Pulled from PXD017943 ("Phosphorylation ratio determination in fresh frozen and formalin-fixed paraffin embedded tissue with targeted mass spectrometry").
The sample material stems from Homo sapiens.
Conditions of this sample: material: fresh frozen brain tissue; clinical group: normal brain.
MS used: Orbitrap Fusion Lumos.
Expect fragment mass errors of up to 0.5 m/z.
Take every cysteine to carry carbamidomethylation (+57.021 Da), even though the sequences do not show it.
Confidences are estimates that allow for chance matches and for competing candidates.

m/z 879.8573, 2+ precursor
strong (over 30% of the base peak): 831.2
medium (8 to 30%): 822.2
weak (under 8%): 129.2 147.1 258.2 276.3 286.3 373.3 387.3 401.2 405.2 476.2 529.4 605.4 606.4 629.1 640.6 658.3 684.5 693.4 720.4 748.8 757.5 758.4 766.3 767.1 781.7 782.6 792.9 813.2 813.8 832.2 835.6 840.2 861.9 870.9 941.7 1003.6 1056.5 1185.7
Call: not identified